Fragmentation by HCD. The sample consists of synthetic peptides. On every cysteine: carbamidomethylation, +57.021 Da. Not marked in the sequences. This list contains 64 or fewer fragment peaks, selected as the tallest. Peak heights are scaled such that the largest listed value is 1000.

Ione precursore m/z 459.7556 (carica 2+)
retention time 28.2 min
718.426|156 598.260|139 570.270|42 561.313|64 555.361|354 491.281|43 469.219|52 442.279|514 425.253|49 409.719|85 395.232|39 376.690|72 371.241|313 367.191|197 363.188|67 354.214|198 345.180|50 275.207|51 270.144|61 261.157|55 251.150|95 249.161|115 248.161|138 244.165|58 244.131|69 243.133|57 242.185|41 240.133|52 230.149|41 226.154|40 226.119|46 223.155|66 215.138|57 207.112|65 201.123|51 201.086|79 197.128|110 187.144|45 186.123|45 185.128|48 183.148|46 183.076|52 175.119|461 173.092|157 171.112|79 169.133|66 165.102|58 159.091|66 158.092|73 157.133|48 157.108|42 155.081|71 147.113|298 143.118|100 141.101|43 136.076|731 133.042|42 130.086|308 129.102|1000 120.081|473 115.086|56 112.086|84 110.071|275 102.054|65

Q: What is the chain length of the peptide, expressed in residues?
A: 8 residues in total.

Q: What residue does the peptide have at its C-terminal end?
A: Residue: arginine (R).

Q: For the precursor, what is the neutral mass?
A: Neutral mass: 917.497 Da; formula: (m/z − 1.00728) × 2.

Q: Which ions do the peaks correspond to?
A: 175.119 = y1, 371.241 = y3, 442.279 = y4, 555.361 = y5, 718.426 = y6, 395.232 = y7 2+, 201.086 = b2, 157.108 = y1-H2O, 158.092 = y1-NH3, 354.214 = y3-NH3, 425.253 = y4-NH3, 183.076 = b2-H2O, 102.054 = a1, 173.092 = a2, 112.086 = Imm-R-NH3, 136.076 = Imm-Y

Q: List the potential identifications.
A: EAYLAPVR
How sure: 0.99

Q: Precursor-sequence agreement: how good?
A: The m/z calculates to 459.7558, so the error is -0.5 ppm.

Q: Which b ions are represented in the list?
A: b2.